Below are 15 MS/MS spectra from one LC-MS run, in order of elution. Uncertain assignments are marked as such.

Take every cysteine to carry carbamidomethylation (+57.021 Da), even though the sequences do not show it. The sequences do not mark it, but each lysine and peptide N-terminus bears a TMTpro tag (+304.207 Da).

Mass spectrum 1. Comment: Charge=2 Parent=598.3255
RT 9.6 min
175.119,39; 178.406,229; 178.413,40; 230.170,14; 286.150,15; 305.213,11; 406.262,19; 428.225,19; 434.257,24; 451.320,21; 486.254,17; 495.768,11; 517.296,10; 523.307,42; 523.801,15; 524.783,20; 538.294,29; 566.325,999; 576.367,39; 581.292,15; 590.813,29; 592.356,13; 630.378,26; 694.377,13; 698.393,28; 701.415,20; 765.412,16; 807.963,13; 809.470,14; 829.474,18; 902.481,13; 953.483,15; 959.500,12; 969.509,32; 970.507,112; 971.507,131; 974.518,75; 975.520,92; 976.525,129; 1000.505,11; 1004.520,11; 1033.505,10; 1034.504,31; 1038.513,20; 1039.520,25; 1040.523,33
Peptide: EM(ox)IAQQR (0.90)
Formula: C43[13C]7H87N13[15N]2O16S
Monoisotopic mass: 1194.6351 Da
Backbone bonds with an ion: 5 of 6
Protein match: Survival of motor neuron-related-splicing factor 30 (SMNDC1, O75940)
Neutral mass: 1194.636 Da
Peaks accounted for: 175.12 [y1], 434.26 [b1], 581.29 [b2], 694.38 [b3], 765.41 [b4], 286.15 [y2-NH3], 698.39 [y6-CH4SO], 517.30 [b2-CH4SO], 630.38 [b3-CH4SO], 701.42 [b4-CH4SO], 829.47 [b5-CH4SO], 406.26 [a1], 566.33 [parent-CH4SO²⁺], 305.21 [tag ion]

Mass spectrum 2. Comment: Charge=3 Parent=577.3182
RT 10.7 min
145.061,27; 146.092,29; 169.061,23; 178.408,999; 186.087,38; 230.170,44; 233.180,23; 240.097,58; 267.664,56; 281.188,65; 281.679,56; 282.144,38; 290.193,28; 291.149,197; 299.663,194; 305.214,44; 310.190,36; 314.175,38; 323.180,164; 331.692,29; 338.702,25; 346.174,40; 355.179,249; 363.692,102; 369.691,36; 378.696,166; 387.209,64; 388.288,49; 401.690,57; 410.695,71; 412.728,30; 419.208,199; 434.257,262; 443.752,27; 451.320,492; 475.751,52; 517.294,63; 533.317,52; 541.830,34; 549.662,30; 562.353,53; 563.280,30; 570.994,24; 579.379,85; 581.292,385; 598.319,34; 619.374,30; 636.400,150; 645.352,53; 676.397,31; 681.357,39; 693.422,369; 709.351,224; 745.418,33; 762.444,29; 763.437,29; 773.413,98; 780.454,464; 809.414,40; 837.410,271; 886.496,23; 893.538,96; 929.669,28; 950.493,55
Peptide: EM(ox)QQLSGGQK (0.99)
Formula: C60[13C]14H126N16[15N]4O24S
Monoisotopic mass: 1728.9326 Da
Backbone bonds with an ion: 9 of 9
Protein match: Structural maintenance of chromosomes protein 3 (SMC3, Q9UQE7)
Neutral mass: 1728.933 Da
Peaks accounted for: 451.32 [y1], 579.38 [y2], 290.19 [y2²⁺], 636.40 [y3], 693.42 [y4], 780.45 [y5], 893.54 [y6], 434.26 [b1], 581.29 [b2], 709.35 [b3], 837.41 [b4], 950.49 [b5], 562.35 [y2-NH3], 281.68 [y2-NH3²⁺], 619.37 [y3-NH3], 310.19 [y3-NH3²⁺], 676.40 [y4-NH3], 338.70 [y4-NH3²⁺], 762.44 [y5-H2O], 517.29 [b2-CH4SO], 563.28 [b2-H2O], 645.35 [b3-CH4SO], 773.41 [b4-CH4SO], 886.50 [b5-CH4SO], 681.36 [a3], 809.41 [a4], 145.06 [int SG], 186.09 [int GQ], 305.21 [tag ion]

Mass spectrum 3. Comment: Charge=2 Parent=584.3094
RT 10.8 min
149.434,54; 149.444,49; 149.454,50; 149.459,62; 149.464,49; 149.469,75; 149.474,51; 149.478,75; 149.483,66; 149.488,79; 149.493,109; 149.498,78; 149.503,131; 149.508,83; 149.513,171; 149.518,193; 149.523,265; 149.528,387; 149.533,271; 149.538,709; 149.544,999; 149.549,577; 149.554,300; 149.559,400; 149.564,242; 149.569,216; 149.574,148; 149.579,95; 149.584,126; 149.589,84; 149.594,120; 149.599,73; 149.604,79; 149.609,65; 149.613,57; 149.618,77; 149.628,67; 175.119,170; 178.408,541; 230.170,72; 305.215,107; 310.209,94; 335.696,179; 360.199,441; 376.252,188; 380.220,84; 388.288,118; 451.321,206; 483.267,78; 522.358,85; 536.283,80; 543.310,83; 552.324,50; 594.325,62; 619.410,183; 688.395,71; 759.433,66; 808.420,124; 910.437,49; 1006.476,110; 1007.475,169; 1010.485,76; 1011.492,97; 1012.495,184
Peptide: MSAVDGQR (0.80)
Neutral mass: 1166.604 Da
Peaks accounted for: 175.12 [y1], 360.20 [y3], 594.33 [b3], 808.42 [b5], 305.22 [tag ion]

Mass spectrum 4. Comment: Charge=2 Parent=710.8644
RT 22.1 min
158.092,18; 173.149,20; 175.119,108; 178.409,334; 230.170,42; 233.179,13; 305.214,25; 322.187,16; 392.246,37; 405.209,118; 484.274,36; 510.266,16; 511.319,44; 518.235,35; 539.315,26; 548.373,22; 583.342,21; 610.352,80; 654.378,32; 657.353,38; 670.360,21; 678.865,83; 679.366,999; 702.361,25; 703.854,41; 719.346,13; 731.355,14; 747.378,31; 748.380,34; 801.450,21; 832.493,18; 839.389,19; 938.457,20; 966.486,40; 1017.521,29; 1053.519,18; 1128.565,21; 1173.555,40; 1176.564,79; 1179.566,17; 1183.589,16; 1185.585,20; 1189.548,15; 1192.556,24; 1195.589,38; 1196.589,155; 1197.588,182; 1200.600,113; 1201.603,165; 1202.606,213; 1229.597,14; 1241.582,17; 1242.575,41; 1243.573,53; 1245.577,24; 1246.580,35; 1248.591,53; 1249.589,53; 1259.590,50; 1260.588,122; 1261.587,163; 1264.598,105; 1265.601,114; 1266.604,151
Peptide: SFAPGM(ox)STFR (0.90)
Formula: C57[13C]7H98N14[15N]2O18S
Monoisotopic mass: 1419.7141 Da
Backbone bonds with an ion: 6 of 9
Protein match: Ubiquitin carboxyl-terminal hydrolase 24 (USP24, Q9UPU5)
Neutral mass: 1419.714 Da
Peaks accounted for: 175.12 [y1], 322.19 [y2], 510.27 [y4], 392.25 [b1], 539.32 [b2], 610.35 [b3], 158.09 [y1-NH3], 747.38 [y7-CH4SO], 511.32 [a2], 678.87 [parent-CH4SO²⁺], 305.21 [tag ion]

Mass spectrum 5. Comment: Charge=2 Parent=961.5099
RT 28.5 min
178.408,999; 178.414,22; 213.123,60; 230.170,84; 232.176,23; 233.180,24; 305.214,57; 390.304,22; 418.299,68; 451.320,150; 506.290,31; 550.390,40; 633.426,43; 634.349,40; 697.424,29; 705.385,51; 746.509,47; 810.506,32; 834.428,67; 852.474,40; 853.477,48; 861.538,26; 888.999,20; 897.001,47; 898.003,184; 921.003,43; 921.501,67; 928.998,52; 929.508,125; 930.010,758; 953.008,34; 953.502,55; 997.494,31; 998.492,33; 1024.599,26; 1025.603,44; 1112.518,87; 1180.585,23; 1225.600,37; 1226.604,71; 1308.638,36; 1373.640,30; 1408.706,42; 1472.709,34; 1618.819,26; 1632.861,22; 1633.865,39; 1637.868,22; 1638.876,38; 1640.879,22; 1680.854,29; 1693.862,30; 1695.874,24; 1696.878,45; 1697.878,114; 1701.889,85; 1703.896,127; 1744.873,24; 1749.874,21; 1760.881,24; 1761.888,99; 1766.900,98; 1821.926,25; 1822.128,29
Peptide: SNQAEYDLM(ox)VK (0.90)
Formula: C71[13C]14H138N16[15N]4O27S
Monoisotopic mass: 1921.0112 Da
Backbone bonds with an ion: 9 of 10
Protein match: Protocadherin Fat 1 (FAT1, Q14517)
Neutral mass: 1921.005 Da
Peaks accounted for: 451.32 [y1], 550.39 [y2], 697.42 [y3], 810.51 [y4], 506.29 [b2], 634.35 [b3], 705.39 [b4], 834.43 [b5], 997.49 [b6], 1112.52 [b7], 1225.60 [b8], 633.43 [y3-CH4SO], 746.51 [y4-CH4SO], 861.54 [y5-CH4SO], 1024.60 [y6-CH4SO], 1308.64 [b9-CH4SO], 953.01 [parent-NH3²⁺], 305.21 [tag ion], 953.50 [parent-NH3²⁺ M+1], 998.49 [b6 M+1]

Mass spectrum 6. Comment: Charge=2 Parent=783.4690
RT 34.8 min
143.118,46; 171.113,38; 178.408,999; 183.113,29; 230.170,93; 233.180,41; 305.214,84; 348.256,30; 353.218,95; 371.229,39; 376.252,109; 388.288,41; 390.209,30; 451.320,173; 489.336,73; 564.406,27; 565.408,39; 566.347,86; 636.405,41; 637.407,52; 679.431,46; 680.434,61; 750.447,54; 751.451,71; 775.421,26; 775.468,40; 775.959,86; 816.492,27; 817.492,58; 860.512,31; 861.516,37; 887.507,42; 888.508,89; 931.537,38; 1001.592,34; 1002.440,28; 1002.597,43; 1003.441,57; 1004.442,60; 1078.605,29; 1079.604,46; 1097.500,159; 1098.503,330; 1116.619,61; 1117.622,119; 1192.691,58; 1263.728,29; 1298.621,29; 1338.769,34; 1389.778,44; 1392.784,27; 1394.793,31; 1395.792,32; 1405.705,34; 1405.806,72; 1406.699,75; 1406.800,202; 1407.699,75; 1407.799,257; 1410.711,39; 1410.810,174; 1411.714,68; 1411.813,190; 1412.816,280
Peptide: ALFNHIDK (0.90)
Formula: C60[13C]14H118N14[15N]4O18
Monoisotopic mass: 1564.9223 Da
Backbone bonds with an ion: 7 of 7
Protein match: RNA polymerase II-associated protein 3 (RPAP3, Q9H6T3)
Neutral mass: 1564.923 Da
Peaks accounted for: 451.32 [y1], 566.35 [y2], 679.43 [y3], 816.49 [y4], 376.25 [b1], 489.34 [b2], 636.41 [b3], 750.45 [b4], 887.51 [b5], 348.26 [a1], 305.21 [tag ion]

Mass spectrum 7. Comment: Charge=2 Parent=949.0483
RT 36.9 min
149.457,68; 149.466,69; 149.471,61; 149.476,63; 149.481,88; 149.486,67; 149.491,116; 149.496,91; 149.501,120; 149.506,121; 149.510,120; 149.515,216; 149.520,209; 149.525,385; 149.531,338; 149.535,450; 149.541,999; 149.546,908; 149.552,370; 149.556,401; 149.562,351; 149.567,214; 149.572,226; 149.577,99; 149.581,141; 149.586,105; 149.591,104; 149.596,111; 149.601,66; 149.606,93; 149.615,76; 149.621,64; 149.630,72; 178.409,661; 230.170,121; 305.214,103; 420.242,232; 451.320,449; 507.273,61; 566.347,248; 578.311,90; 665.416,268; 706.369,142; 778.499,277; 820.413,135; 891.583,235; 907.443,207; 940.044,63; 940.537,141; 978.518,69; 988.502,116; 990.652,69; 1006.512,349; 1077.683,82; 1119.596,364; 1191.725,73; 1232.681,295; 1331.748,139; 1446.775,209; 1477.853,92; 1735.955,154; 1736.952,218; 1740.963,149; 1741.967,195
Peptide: DSAQNSVIIVDK (0.99)
Formula: C70[13C]14H143N17[15N]4O27
Monoisotopic mass: 1896.0813 Da
Backbone bonds with an ion: 11 of 11
Protein match: Transferrin receptor protein 1 (TFRC, P02786)
Neutral mass: 1896.082 Da
Peaks accounted for: 451.32 [y1], 566.35 [y2], 665.42 [y3], 778.50 [y4], 891.58 [y5], 990.65 [y6], 1077.68 [y7], 1191.73 [y8], 1477.85 [y11], 420.24 [b1], 507.27 [b2], 578.31 [b3], 706.37 [b4], 820.41 [b5], 907.44 [b6], 1006.51 [b7], 1119.60 [b8], 1232.68 [b9], 1331.75 [b10], 1446.78 [b11], 988.50 [b7-H2O], 978.52 [a7], 940.04 [parent-H2O²⁺], 940.54 [parent-NH3²⁺], 305.21 [tag ion]

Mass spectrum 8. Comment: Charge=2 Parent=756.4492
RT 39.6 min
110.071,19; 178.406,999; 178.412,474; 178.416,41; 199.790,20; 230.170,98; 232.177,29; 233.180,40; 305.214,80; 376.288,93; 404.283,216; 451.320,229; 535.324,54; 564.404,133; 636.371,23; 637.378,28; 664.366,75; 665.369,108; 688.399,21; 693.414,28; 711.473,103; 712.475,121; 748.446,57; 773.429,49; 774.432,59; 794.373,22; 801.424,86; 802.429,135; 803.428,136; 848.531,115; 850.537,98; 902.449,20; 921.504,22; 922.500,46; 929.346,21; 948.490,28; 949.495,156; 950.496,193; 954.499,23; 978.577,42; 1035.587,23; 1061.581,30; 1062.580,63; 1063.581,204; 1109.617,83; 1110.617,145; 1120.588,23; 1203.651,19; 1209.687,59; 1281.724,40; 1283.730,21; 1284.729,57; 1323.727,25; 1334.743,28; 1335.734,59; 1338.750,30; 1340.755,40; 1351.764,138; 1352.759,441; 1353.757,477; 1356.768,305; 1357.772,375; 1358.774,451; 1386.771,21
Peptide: VMEHFIK (0.99)
Formula: C58[13C]14H116N12[15N]4O16S
Monoisotopic mass: 1510.8827 Da
Backbone bonds with an ion: 6 of 6
Protein match: Endoplasmic reticulum chaperone BiP (HSPA5, P11021)
Neutral mass: 1510.884 Da
Peaks accounted for: 451.32 [y1], 564.40 [y2], 711.47 [y3], 848.53 [y4], 404.28 [b1], 535.32 [b2], 664.37 [b3], 801.42 [b4], 948.49 [b5], 1061.58 [b6], 376.29 [a1], 636.37 [a3], 773.43 [a4], 110.07 [immonium H], 305.21 [tag ion]

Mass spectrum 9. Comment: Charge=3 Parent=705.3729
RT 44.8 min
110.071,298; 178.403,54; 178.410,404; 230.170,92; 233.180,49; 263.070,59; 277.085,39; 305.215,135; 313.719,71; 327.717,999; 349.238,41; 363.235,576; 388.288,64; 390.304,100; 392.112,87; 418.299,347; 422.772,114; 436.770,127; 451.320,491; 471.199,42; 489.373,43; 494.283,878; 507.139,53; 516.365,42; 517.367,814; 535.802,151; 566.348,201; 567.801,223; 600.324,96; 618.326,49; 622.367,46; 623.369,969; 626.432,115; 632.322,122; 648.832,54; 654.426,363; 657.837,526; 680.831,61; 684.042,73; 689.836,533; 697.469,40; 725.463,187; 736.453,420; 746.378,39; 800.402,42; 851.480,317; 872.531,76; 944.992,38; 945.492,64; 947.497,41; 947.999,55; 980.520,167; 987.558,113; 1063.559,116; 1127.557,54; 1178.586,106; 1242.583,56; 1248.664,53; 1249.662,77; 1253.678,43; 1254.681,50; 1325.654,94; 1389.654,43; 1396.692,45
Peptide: IVHAFDM(ox)EDLGDK (0.99)
Formula: C81[13C]14H150N18[15N]4O29S
Monoisotopic mass: 2113.1011 Da
Backbone bonds with an ion: 12 of 12
Protein match: CDGSH iron-sulfur domain-containing protein 1 (CISD1, Q9NZ45)
Neutral mass: 2113.097 Da
Peaks accounted for: 451.32 [y1], 566.35 [y2], 623.37 [y3], 736.45 [y4], 851.48 [y5], 980.52 [y6], 1127.56 [y7], 1242.58 [y8], 1389.65 [y9], 418.30 [b1], 517.37 [b2], 654.43 [b3], 327.72 [b3²⁺], 725.46 [b4], 363.24 [b4²⁺], 872.53 [b5], 436.77 [b5²⁺], 987.56 [b6], 494.28 [b6²⁺], 567.80 [b7²⁺], 632.32 [b8²⁺], 689.84 [b9²⁺], 746.38 [b10²⁺], 1063.56 [y7-CH4SO], 1178.59 [y8-CH4SO], 1325.65 [y9-CH4SO], 1396.69 [y10-CH4SO], 680.83 [b9-H2O²⁺], 390.30 [a1], 489.37 [a2], 626.43 [a3], 697.47 [a4], 684.04 [parent-CH4SO³⁺], 263.07 [int DM(ox)], 277.09 [int M(ox)E], 392.11 [int DM(ox)E], 471.20 [int HAFD], 507.14 [int DM(ox)ED], 110.07 [immonium H], 305.22 [tag ion]

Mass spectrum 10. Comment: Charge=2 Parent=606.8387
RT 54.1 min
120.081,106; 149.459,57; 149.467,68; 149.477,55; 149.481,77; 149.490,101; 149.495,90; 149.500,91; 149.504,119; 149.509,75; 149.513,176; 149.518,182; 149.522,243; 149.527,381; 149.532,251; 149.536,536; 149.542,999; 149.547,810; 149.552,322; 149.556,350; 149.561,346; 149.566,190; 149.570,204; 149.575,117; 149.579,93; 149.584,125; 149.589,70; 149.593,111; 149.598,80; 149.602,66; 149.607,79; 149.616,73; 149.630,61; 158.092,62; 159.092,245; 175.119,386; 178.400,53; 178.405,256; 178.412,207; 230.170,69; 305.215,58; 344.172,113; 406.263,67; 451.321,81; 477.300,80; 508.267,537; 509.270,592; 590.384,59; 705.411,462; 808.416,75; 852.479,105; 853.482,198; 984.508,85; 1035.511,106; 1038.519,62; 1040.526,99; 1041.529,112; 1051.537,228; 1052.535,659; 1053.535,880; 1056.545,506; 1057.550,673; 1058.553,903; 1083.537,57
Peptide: TALDFWR (0.99)
Formula: C51[13C]7H86N12[15N]2O14
Monoisotopic mass: 1211.6623 Da
Backbone bonds with an ion: 6 of 6
Protein match: Torsin-1B (TOR1B, O14657)
Neutral mass: 1211.663 Da
Peaks accounted for: 175.12 [y1], 508.27 [y3], 406.26 [b1], 477.30 [b2], 590.38 [b3], 705.41 [b4], 852.48 [b5], 158.09 [y1-NH3], 344.17 [y2-NH3], 120.08 [immonium F], 159.09 [immonium W], 305.22 [tag ion]

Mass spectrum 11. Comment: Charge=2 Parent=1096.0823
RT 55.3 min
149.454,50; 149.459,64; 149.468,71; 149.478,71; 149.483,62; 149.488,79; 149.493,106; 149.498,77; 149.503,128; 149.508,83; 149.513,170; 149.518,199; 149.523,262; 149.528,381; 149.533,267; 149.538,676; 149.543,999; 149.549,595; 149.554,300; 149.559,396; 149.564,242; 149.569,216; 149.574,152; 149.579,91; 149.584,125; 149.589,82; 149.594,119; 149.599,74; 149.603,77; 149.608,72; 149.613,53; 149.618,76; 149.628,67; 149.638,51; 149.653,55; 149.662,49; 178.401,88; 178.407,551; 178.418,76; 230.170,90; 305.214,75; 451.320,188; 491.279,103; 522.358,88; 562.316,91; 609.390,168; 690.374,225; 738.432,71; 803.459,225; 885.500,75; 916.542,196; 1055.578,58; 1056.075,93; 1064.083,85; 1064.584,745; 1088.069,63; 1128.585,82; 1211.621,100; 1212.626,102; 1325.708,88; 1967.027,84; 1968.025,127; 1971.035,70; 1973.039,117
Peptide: GEAQLLM(ox)NEFESAK (0.90)
Formula: C83[13C]14H157N19[15N]4O31S
Monoisotopic mass: 2190.1488 Da
Backbone bonds with an ion: 11 of 13
Protein match: Peptidyl-prolyl cis-trans isomerase FKBP5 (FKBP5, Q13451)
Neutral mass: 2190.150 Da
Peaks accounted for: 451.32 [y1], 522.36 [y2], 609.39 [y3], 738.43 [y4], 885.50 [y5], 1128.59 [y7], 491.28 [b2], 562.32 [b3], 690.37 [b4], 803.46 [b5], 916.54 [b6], 1211.62 [y8-CH4SO], 1064.08 [parent-CH4SO²⁺], 305.21 [tag ion], 1212.63 [y8-CH4SO M+1]

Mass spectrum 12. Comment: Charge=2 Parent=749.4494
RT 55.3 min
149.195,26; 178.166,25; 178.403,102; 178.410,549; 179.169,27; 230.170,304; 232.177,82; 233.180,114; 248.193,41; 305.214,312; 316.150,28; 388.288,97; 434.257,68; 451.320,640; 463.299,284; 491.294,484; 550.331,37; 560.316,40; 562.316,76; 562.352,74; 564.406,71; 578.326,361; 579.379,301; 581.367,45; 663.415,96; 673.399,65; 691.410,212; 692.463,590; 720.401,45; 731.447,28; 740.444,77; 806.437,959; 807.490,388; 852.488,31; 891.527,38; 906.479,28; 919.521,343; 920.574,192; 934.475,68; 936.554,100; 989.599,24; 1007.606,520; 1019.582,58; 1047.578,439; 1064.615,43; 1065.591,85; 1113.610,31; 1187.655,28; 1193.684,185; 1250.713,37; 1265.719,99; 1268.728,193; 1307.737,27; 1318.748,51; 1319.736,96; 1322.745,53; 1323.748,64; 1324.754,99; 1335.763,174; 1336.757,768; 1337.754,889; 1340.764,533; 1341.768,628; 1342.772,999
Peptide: WSIDLQK (0.99)
Formula: C57[13C]14H114N12[15N]4O18
Monoisotopic mass: 1496.8848 Da
Backbone bonds with an ion: 6 of 6
Protein match: [Pyruvate dehydrogenase [acetyl-transferring]]-phosphatase 1, mitochondrial (PDP1, Q9P0J1)
Neutral mass: 1496.884 Da
Peaks accounted for: 451.32 [y1], 579.38 [y2], 692.46 [y3], 807.49 [y4], 920.57 [y5], 1007.61 [y6], 491.29 [b1], 578.33 [b2], 691.41 [b3], 806.44 [b4], 919.52 [b5], 1047.58 [b6], 562.35 [y2-NH3], 989.60 [y6-H2O], 560.32 [b2-H2O], 673.40 [b3-H2O], 463.30 [a1], 550.33 [a2], 663.42 [a3], 891.53 [a5], 1019.58 [a6], 740.44 [parent-H2O²⁺], 316.15 [int SID], 305.21 [tag ion]

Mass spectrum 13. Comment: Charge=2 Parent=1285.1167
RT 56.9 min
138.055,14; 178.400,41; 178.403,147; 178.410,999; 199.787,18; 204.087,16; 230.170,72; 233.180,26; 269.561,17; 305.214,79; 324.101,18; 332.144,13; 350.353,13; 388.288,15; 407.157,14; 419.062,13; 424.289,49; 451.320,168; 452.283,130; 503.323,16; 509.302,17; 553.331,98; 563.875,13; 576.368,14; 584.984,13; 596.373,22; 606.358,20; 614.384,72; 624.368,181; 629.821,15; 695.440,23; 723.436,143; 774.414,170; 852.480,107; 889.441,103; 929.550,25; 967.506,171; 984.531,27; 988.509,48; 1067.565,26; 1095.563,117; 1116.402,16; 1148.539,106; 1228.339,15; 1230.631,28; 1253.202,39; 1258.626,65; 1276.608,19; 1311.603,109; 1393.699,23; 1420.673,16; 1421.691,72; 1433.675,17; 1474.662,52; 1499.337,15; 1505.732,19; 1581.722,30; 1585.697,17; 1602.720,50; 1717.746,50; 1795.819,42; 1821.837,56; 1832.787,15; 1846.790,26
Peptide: FTAVEDQYYCVDCYK (0.99)
Formula: C103[13C]14H171N21[15N]4O35S2
Monoisotopic mass: 2568.2162 Da
Backbone bonds with an ion: 14 of 14
Protein match: Four and a half LIM domains protein 1 (FHL1, Q13642)
Neutral mass: 2568.219 Da
Peaks accounted for: 451.32 [y1], 614.38 [y2], 774.41 [y3], 889.44 [y4], 988.51 [y5], 1148.54 [y6], 1311.60 [y7], 1474.66 [y8], 1602.72 [y9], 1717.75 [y10], 1846.79 [y11], 452.28 [b1], 553.33 [b2], 624.37 [b3], 723.44 [b4], 852.48 [b5], 967.51 [b6], 1095.56 [b7], 1258.63 [b8], 1421.69 [b9], 1581.72 [b10], 1795.82 [b12], 1585.70 [y9-NH3], 606.36 [b3-H2O], 424.29 [a1], 596.37 [a3], 695.44 [a4], 1067.57 [a7], 1230.63 [a8], 1393.70 [a9], 1276.61 [parent-NH3²⁺], 324.10 [int YC], 407.16 [int DQY], 305.21 [tag ion]

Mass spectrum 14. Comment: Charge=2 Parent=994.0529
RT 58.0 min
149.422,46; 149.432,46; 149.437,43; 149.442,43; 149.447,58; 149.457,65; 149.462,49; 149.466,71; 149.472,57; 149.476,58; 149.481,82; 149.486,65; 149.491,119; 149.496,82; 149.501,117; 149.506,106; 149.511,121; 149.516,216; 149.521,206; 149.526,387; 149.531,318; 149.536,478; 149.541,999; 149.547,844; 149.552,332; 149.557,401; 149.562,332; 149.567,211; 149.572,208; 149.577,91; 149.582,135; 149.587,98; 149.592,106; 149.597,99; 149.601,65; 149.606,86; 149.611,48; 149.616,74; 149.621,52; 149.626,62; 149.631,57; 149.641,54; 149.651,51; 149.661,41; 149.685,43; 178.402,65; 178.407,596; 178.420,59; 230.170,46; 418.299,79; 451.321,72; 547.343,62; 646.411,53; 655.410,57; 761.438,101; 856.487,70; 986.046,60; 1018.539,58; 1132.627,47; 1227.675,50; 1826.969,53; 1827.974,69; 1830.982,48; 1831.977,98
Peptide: LEVDQELSNGFK (0.90)
Formula: C76[13C]14H145N17[15N]4O28
Monoisotopic mass: 1986.0919 Da
Backbone bonds with an ion: 8 of 11
Protein match: Torsin-1A-interacting protein 1 (TOR1AIP1, Q5JTV8)
Neutral mass: 1986.091 Da
Peaks accounted for: 451.32 [y1], 655.41 [y3], 856.49 [y5], 418.30 [b1], 547.34 [b2], 646.41 [b3], 761.44 [b4], 1018.54 [b6]

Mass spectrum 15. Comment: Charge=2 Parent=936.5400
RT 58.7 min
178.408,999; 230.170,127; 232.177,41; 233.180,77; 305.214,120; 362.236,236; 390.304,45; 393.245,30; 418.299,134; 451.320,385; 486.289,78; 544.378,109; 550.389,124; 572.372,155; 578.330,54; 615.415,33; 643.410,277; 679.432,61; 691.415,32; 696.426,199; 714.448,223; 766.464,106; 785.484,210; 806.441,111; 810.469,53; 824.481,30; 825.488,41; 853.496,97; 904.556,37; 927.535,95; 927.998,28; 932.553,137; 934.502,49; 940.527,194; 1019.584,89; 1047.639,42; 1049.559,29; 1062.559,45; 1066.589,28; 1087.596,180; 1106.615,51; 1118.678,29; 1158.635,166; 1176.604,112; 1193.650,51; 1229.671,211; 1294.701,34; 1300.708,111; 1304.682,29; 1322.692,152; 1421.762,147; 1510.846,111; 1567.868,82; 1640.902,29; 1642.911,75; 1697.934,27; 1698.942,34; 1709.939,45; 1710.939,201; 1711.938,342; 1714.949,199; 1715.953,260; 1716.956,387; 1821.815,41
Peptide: GPLAAAFSSSEVK (0.99)
Formula: C72[13C]14H140N16[15N]4O25
Monoisotopic mass: 1871.0650 Da
Backbone bonds with an ion: 11 of 12
Protein match: Centromere/kinetochore protein zw10 homolog (ZW10, O43264)
Neutral mass: 1871.065 Da
Peaks accounted for: 451.32 [y1], 550.39 [y2], 679.43 [y3], 766.46 [y4], 853.50 [y5], 940.53 [y6], 1087.60 [y7], 1158.64 [y8], 1229.67 [y9], 1300.71 [y10], 1510.85 [y12], 362.24 [b1], 572.37 [b3], 643.41 [b4], 714.45 [b5], 785.48 [b6], 932.55 [b7], 1019.58 [b8], 1106.62 [b9], 1193.65 [b10], 1322.69 [b11], 1421.76 [b12], 1304.68 [b11-H2O], 544.38 [a3], 615.42 [a4], 904.56 [a7], 1294.70 [a11], 927.54 [parent-H2O²⁺], 305.21 [tag ion]

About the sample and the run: The sample under study is from Homo sapiens. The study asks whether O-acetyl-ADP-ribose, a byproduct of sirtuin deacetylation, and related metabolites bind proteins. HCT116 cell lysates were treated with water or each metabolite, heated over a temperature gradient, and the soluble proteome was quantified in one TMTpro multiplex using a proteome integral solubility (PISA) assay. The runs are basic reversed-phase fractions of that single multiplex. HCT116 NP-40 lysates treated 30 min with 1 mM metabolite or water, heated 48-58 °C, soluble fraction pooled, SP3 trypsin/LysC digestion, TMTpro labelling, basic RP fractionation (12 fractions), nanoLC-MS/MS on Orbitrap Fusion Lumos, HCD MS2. Sample conditions: strain: HCT116; material: cell lysate; extract: soluble fraction after 48-58 °C heat gradient; multiplexed treatments: water control, O-acetyl-ADP-ribose, ADP-ribose, nicotinamide, NAD, AMP (1 mM each). Enzymatic digestion was performed using trypsin. Instrument: Orbitrap Fusion Lumos (fragmentation by HCD).